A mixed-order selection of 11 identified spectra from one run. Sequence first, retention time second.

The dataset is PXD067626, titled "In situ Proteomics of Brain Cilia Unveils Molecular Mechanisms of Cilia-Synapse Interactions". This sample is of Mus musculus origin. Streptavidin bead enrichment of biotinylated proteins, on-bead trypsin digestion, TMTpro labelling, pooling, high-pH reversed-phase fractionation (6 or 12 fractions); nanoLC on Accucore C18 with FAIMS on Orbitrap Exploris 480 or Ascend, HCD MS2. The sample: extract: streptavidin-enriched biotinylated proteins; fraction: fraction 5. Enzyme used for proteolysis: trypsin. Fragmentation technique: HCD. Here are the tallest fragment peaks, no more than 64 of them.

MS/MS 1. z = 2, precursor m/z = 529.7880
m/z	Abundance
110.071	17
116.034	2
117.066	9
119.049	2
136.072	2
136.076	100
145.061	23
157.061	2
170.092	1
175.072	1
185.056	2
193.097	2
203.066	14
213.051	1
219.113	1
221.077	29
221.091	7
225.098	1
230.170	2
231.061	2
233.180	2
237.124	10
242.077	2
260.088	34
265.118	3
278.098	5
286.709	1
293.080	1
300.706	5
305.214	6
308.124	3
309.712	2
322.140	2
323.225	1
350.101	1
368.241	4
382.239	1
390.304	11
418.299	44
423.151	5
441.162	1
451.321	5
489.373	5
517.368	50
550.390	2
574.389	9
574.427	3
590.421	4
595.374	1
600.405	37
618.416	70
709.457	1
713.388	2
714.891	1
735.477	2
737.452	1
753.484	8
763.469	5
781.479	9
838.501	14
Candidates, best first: {"(+304.21)-LVTYGSD": 0.95}
Fragment matches:
y2 +SD	221.077
y3 +G	278.098
y4 +Y	441.162
b1 +(+304.21)-L	418.299
b2 +V	517.368
b3 +T	618.416
b4 +Y	781.479
b5 +G	838.501
y1-H2O	116.034
y2-H2O	203.066
y3-H2O	260.088
y4-H2O	423.151
b3-H2O	600.405
b4-H2O	763.469
a1	390.304
a2	489.373
a3	590.421
a4	753.484
int GS-CO	117.066
int GS	145.061
int YG-CO	193.097
int YG	221.091
int TY-CO	237.124
int TY	265.118
int YGS	308.124
int TYG	322.140
imm(Y)	136.076
tag ion	305.214
Elution time: 28.0 minutes

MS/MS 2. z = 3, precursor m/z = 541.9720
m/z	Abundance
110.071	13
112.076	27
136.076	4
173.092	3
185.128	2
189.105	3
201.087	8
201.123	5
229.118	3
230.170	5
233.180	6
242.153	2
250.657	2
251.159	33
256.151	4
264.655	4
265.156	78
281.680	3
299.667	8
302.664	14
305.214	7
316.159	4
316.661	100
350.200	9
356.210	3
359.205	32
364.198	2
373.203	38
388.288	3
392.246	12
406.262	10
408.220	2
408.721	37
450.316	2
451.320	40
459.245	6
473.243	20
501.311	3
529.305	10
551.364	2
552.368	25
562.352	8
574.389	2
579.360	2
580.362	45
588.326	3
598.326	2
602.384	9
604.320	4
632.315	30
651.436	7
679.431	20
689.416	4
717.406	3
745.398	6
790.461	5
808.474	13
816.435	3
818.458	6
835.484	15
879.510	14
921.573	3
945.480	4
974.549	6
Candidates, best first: {"(+304.21)-SHCIAEVEK(+304.21)": 0.99}
Fragment matches:
y1 +K(+304.21)	451.320
y2 +E	580.362
y3 +V	679.431
y4 +E	808.474
y5 +A	879.510
b1 +(+304.21)-S	392.246
b2 +H	529.305
b2²⁺	265.156
b3 +C	632.315
b3²⁺	316.661
b4 +I	745.398
b4²⁺	373.203
b5 +A	816.435
b5²⁺	408.721
b6 +E	945.480
b6²⁺	473.243
y2-H2O	562.352
y2-H2O²⁺	281.680
y4-H2O	790.461
b2-H2O²⁺	256.151
b4-H2O²⁺	364.198
a2	501.311
a3	604.320
a4	717.406
int AE-CO	173.092
int IA	185.128
int AE	201.087
int EV-CO	201.123
int EV	229.118
imm(H)	110.071
tag ion	305.214
Elution time: 24.6 minutes

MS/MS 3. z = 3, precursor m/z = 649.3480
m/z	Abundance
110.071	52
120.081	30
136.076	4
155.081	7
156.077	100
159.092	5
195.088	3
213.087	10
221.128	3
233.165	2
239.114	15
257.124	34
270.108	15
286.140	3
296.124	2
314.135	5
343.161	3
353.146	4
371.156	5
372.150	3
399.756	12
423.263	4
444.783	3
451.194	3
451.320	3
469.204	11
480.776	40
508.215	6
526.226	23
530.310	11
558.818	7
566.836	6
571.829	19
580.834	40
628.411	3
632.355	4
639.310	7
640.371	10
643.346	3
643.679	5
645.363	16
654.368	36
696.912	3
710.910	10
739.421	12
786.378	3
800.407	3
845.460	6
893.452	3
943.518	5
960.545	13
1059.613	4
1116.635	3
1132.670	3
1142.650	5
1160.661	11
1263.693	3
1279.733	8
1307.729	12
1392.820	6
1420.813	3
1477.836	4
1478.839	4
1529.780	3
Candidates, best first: {"(+304.21)-RLAAEDVTFIGPDTH": 0.99}
Fragment matches:
y1 +H	156.077
y2 +T	257.124
y3 +D	372.150
y4 +P	469.204
y5 +G	526.226
y6 +I	639.310
y7 +F	786.378
b5²⁺	423.263
b6 +D	960.545
b6²⁺	480.776
b7 +V	1059.613
b7²⁺	530.310
b8 +T	1160.661
b8²⁺	580.834
b9 +F	1307.729
b9²⁺	654.368
b10 +I	1420.813
b10²⁺	710.910
b11 +G	1477.836
b11²⁺	739.421
b13²⁺ +PD	845.460
y2-H2O	239.114
y4-H2O	451.194
y5-H2O	508.215
b3-NH3	628.411
b6-NH3	943.518
b8-H2O	1142.650
b8-H2O²⁺	571.829
b9-H2O²⁺	645.363
a8	1132.670
a9	1279.733
a10	1392.820
prec-H2O³⁺	643.346
prec-NH3³⁺	643.679
int GP	155.081
int PD	213.087
int GPD	270.108
int PDT-H2O	296.124
int PDT	314.135
int GPDT	371.156
imm(H)	110.071
imm(F)	120.081
b11 M+1	1478.839
Elution time: 39.3 minutes

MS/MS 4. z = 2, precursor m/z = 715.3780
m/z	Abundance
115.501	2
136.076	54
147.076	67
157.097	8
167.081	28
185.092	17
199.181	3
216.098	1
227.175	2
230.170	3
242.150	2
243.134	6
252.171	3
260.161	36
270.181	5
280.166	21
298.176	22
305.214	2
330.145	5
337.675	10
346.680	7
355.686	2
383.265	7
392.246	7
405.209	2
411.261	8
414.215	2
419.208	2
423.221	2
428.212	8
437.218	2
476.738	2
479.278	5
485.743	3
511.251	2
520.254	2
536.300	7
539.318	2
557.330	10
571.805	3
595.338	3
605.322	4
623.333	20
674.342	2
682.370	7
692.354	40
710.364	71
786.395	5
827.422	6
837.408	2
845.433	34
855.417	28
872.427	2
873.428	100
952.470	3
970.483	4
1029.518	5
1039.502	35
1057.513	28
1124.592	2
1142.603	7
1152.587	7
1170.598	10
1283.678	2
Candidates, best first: {"(+304.21)-SSGSSYPSLLQ": 0.99}
Fragment matches:
y1 +Q	147.076
y2 +L	260.161
y5 +PSL	557.330
b1 +(+304.21)-S	392.246
b2 +S	479.278
b3 +G	536.300
b4 +S	623.333
b5 +S	710.364
b6 +Y	873.428
b7 +P	970.483
b8 +S	1057.513
b9 +L	1170.598
b10 +L	1283.678
y2-H2O	242.150
y2-NH3	243.134
y5-H2O	539.318
b4-H2O	605.322
b5-H2O	692.354
b6-H2O	855.417
b7-H2O	952.470
b8-H2O	1039.502
b9-H2O	1152.587
a4	595.338
a5	682.370
a6	845.433
a8	1029.518
a9	1142.603
int PS-CO	157.097
int PS-H2O	167.081
int PS	185.092
int LL-CO	199.181
int LL	227.175
int PSL-H2O	280.166
int PSL	298.176
int PSLL	411.261
imm(Y)	136.076
tag ion	305.214
Elution time: 37.5 minutes

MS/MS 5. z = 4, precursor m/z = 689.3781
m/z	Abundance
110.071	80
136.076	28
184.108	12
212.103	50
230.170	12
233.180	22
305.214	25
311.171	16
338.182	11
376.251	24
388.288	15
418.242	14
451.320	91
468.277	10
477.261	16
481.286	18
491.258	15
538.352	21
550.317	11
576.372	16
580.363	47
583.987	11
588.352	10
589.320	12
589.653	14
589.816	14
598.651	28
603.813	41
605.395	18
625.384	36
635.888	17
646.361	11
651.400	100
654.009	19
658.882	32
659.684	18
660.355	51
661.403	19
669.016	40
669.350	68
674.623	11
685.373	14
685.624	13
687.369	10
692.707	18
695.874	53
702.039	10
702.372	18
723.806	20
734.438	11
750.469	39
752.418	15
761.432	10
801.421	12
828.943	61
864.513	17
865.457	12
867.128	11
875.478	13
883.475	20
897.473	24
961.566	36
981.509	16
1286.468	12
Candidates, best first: {"(+304.21)-RDQNYPGAIAIH(+15.99)HPNVAEK(+304.21)": 0.85}
Fragment matches:
y1 +K(+304.21)	451.320
y2 +E	580.363
y3 +A	651.400
y4 +V	750.469
y5 +N	864.513
y6 +P	961.566
y6²⁺	481.286
y15³⁺	646.361
b5	981.509
b5²⁺	491.258
b8²⁺ +PGA	603.813
b9²⁺ +I	660.355
b10²⁺ +A	695.874
b11²⁺ +I	752.418
b12²⁺ +H(+15.99)	828.943
b13²⁺ +H	897.473
b13³⁺	598.651
b15³⁺ +PN	669.016
b16³⁺ +V	702.039
b3-NH3	687.369
b4-NH3	801.421
int PN-CO	184.108
int PN	212.103
int PNV	311.171
int AIH(+15.99)	338.182
imm(H)	110.071
imm(Y)	136.076
tag ion	305.214
b15³⁺ M+1	669.350
b16³⁺ M+1	702.372
Elution time: 30.9 minutes

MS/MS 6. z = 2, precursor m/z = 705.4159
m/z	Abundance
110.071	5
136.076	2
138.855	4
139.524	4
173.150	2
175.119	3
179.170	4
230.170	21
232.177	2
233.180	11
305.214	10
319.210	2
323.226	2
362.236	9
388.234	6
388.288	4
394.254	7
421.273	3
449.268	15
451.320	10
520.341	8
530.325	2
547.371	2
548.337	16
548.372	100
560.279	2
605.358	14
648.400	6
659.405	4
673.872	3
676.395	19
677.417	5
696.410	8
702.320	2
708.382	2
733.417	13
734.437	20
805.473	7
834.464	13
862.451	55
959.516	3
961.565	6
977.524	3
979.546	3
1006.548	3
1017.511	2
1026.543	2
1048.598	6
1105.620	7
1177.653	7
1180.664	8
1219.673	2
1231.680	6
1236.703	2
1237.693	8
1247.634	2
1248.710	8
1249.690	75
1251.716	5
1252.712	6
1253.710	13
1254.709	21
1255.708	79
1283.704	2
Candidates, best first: {"(+304.21)-GSVGAGEPK(+304.21)": 0.99}
Fragment matches:
y1 +K(+304.21)	451.320
y2 +P	548.372
y3 +E	677.417
y4 +G	734.437
y5 +A	805.473
y7 +VG	961.565
y8 +S	1048.598
b1 +(+304.21)-G	362.236
b2 +S	449.268
b3 +V	548.337
b4 +G	605.358
b5 +A	676.395
b6 +G	733.417
b7 +E	862.451
b8 +P	959.516
y3-H2O	659.405
b3-H2O	530.325
a2	421.273
a3	520.341
a5	648.400
a7	834.464
prec-H2O²⁺	696.410
tag ion	305.214
Elution time: 12.1 minutes

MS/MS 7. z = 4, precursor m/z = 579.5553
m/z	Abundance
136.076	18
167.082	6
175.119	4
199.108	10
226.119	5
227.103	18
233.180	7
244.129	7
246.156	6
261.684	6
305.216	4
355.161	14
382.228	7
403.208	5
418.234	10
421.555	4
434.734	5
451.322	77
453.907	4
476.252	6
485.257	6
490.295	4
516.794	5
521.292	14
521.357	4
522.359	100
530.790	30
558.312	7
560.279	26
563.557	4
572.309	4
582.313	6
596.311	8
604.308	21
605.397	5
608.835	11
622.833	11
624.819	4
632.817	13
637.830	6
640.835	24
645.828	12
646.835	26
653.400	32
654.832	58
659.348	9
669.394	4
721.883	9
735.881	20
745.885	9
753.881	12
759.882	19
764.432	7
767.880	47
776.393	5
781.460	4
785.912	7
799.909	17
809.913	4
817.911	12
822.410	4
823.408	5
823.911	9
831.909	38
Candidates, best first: {"(+304.21)-TN(+0.98)GTRPQM(+15.99)TPEQMAK(+304.21)": 0.85, "(+304.21)-TN(+0.98)GTRPQMTP(+15.99)EQMAK(+304.21)": 0.10}
Fragment matches for the leading candidate:
y1 +K(+304.21)	451.322
y2 +A	522.359
y2²⁺	261.684
y3 +M	653.400
y4 +Q	781.460
b2 +(+304.21)-TN(+0.98)	521.292
b5²⁺ +GTR	418.234
b7²⁺ +PQ	530.790
b8²⁺ +M(+15.99)	604.308
b9²⁺ +T	654.832
b11²⁺ +PE	767.880
b12²⁺ +Q	831.909
y4-NH3	764.432
b9-H2O²⁺	645.828
prec-CH4SO⁴⁺	563.557
int TP	199.108
int PQ	226.119
int PE	227.103
int PEQ	355.161
tag ion	305.216
Elution time: 14.7 minutes

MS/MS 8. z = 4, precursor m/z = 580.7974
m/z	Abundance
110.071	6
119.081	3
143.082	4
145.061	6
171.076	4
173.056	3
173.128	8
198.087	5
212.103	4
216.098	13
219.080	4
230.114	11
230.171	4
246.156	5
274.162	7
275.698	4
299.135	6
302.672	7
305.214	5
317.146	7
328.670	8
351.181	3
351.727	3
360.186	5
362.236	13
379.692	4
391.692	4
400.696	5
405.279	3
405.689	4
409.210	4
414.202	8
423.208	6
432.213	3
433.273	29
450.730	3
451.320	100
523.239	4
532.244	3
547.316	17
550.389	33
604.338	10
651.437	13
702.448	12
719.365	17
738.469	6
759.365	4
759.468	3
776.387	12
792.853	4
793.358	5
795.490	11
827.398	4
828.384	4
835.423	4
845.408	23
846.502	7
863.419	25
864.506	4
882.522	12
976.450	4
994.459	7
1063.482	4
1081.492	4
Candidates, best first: {"(+304.21)-GANGDGSMSQTQSGSTVK(+304.21)": 0.99}
Fragment matches:
y1 +K(+304.21)	451.320
y2 +V	550.389
y2²⁺	275.698
y3 +T	651.437
y4 +S	738.469
y5 +G	795.490
y6 +S	882.522
b1 +(+304.21)-G	362.236
b2 +A	433.273
b3 +N	547.316
b4 +G	604.338
b5 +D	719.365
b6 +G	776.387
b7 +S	863.419
b8 +M	994.459
b9 +S	1081.492
y6-H2O	864.506
b6-NH3	759.365
b7-H2O	845.408
b8-H2O	976.450
b9-H2O	1063.482
a2	405.279
a7	835.423
int GS	145.061
int GD	173.056
int SQ-H2O	198.087
int QT-H2O	212.103
int SQ	216.098
int SM	219.080
int QT	230.114
int SQT-H2O	299.135
int SQT	317.146
tag ion	305.214
Elution time: 13.2 minutes

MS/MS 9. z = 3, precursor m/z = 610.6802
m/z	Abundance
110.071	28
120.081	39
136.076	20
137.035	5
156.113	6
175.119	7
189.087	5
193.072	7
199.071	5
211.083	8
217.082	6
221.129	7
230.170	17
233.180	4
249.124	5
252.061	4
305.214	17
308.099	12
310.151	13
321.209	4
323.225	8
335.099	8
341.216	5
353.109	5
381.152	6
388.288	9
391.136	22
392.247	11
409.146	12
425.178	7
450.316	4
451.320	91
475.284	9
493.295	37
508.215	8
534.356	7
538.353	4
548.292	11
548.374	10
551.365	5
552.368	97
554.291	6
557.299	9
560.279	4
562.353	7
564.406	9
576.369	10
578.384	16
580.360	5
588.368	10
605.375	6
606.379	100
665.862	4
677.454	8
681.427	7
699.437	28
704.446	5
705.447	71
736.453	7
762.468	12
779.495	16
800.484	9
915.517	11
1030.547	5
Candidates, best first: {"(+304.21)-STLVGH(+15.99)DTFTK(+304.21)": 0.90}
Fragment matches:
y1 +K(+304.21)	451.320
y2 +T	552.368
y3 +F	699.437
y4 +T	800.484
b1 +(+304.21)-S	392.247
b2 +T	493.295
b3 +L	606.379
b4 +V	705.447
b5 +G	762.468
b6 +H(+15.99)	915.517
b7 +D	1030.547
y2-H2O	534.356
y3-H2O	681.427
y3-H2O²⁺	341.216
y7-H2O²⁺	554.291
b2-H2O	475.284
b3-H2O	588.368
b8-H2O²⁺	557.299
a3	578.384
a4	677.454
int DT-CO	189.087
int DT-H2O	199.071
int GH(+15.99)	211.083
int DT	217.082
int TF-CO	221.129
int TF	249.124
int VGH(+15.99)	310.151
int VGH(+15.99)D	425.178
imm(H)	110.071
imm(F)	120.081
tag ion	305.214
Elution time: 37.2 minutes

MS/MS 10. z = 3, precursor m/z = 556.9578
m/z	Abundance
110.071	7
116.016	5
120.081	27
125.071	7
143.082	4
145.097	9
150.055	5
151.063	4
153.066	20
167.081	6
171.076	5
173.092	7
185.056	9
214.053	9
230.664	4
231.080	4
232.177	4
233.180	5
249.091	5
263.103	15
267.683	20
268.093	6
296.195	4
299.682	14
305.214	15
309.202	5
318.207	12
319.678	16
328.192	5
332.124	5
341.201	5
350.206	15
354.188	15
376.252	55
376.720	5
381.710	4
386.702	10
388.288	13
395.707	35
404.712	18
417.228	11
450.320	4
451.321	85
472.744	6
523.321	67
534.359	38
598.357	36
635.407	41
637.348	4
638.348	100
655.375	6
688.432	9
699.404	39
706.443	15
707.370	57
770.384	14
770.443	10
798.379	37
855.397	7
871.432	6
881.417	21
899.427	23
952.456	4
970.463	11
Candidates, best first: {"(+304.21)-AFDC(+57.02)TATM(+15.99)K(+304.21)": 0.99}
Fragment matches:
y1 +K(+304.21)	451.321
y2 +M(+15.99)	598.357
y2²⁺	299.682
y3 +T	699.404
y3²⁺	350.206
y4 +A	770.443
b1 +(+304.21)-A	376.252
b2 +F	523.321
b3 +D	638.348
b4 +C(+57.02)	798.379
b5 +T	899.427
b6 +A	970.463
y2-CH4SO	534.359
y2-CH4SO²⁺	267.683
y3-CH4SO	635.407
y3-CH4SO²⁺	318.207
y3-H2O²⁺	341.201
y4-CH4SO	706.443
y4-H2O²⁺	376.720
b5-H2O	881.417
b6-H2O	952.456
a4	770.384
a5	871.432
int TA-CO	145.097
int TA	173.092
int TM(+15.99)-H2O	231.080
int TM(+15.99)	249.091
int FD	263.103
imm(F)	120.081
tag ion	305.214
Elution time: 22.2 minutes

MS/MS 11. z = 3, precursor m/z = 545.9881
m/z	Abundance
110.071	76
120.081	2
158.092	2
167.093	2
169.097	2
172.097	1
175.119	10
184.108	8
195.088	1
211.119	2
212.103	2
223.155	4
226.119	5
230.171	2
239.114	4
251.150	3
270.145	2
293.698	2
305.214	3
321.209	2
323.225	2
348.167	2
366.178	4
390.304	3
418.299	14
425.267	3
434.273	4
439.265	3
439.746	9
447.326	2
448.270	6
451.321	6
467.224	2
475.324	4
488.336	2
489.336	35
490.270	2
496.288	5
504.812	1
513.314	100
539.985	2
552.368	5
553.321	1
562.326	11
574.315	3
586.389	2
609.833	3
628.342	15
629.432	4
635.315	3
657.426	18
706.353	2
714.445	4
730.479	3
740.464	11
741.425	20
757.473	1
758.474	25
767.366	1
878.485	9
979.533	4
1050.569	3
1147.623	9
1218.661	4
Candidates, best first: {"(+304.21)-IAPATHLDPQLR": 0.99}
Fragment matches:
y1 +R	175.119
y4 +PQL	513.314
y5 +D	628.342
y6 +L	741.425
y7 +H	878.485
y7²⁺	439.746
y8 +T	979.533
y8²⁺	490.270
y9 +A	1050.569
y10 +P	1147.623
y10²⁺	574.315
y11 +A	1218.661
y11²⁺	609.833
b1 +(+304.21)-I	418.299
b2 +A	489.336
b3 +P	586.389
b4 +A	657.426
b5 +T	758.474
b6²⁺ +H	448.270
b7²⁺ +L	504.812
b8²⁺ +D	562.326
y1-NH3	158.092
y4-NH3	496.288
b5-H2O	740.464
b6-H2O²⁺	439.265
b8-H2O²⁺	553.321
a1	390.304
a4	629.432
a5	730.479
prec-H2O³⁺	539.985
int AP	169.097
int TH-CO	211.119
int HL-CO	223.155
int PQ	226.119
int TH	239.114
int HL	251.150
int PAT	270.145
int HLD	366.178
int THLD	467.224
int PATHLD	635.315
imm(H)	110.071
tag ion	305.214
Elution time: 31.8 minutes